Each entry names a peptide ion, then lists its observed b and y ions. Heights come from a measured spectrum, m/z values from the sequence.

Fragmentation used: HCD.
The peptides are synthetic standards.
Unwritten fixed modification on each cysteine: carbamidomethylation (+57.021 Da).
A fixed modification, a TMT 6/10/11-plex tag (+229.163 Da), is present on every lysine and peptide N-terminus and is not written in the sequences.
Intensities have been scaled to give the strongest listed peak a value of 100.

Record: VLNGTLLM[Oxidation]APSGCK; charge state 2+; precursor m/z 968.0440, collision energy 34
329.24 93 b1
376.28 41 y1
442.32 53 b2
536.31 12 y2
556.37 29 b3
593.33 21 y3
613.39 16 b4
680.36 8 y4
714.43 38 b5
777.41 100 y5
827.52 39 b6
848.45 43 y6
940.60 31 b7
995.49 7 y7
1087.64 8 b8
1108.57 3 y8
1158.68 12 b9

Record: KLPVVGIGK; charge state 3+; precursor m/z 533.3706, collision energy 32
294.22 15 b1^2+
350.76 57 b2^2+
376.28 7 y1
399.29 12 b3^2+
433.30 49 y2
448.82 100 b4^2+
498.35 78 b5^2+
526.87 50 b6^2+
546.38 17 y3
583.41 23 b7^2+
587.43 8 b1
603.40 67 y4
611.92 5 b8^2+
700.51 8 b2
702.47 42 y5
801.54 4 y6
896.63 4 b4
898.59 19 y7
995.70 2 b5
1011.68 2 y8
1052.72 3 b6

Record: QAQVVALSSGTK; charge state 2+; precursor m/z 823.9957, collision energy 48
358.23 88 b1
376.28 23 y1
429.27 60 b2
477.32 9 y2
534.34 7 y3
557.32 100 b3
621.38 7 y4
656.39 33 b4
708.41 6 y5
755.46 16 b5
821.49 4 y6
826.50 8 b6
892.53 5 y7

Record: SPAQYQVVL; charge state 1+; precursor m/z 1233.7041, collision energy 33
317.20 43 b1
414.26 1 b2
485.29 24 b3
613.35 69 b4
776.41 49 b5
904.47 100 b6
917.51 6 y8
1003.54 66 b7
1102.61 32 b8